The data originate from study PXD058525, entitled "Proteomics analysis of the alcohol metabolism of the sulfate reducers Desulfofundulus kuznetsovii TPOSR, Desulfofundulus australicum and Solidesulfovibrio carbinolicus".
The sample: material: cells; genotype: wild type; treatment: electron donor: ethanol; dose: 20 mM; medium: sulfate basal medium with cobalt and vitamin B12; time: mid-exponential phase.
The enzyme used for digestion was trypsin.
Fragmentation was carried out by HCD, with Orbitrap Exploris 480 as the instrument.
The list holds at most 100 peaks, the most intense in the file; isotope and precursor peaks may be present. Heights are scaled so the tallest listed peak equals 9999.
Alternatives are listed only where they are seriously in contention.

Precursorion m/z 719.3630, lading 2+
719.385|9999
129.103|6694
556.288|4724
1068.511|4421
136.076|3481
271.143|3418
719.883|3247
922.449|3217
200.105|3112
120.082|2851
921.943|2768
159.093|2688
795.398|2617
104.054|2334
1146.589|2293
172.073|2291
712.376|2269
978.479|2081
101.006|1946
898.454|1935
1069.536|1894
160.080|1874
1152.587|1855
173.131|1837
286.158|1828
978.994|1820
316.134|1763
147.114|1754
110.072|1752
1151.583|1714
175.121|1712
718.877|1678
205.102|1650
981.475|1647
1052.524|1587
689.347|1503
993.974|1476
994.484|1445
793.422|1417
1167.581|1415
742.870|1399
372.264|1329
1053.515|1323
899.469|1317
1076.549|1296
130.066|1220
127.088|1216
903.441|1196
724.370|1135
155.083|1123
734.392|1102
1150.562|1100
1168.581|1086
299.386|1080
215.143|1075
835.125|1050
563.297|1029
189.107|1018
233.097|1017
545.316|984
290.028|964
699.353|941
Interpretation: GNVVSWATSGGAGFK
Chance of being right: 0.99
Monoisotopic mass: 1436.7048 Da; Precursor error: +4.6 ppm; Explained intensity: 26%; Bonds covered: 7 of 14; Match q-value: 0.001
Labelled peaks: 147.114 y1 +K; 724.370 y8; 795.398 y9 +A; 981.475 y10 +W; 1068.511 y11 +S; 1167.581 y12 +V; 172.073 b2 +GN; 271.143 b3 +V; 129.103 y1-H2O; 1150.562 y12-NH3; 120.082 imm. F; 159.093 imm. W; 1168.581 y12+i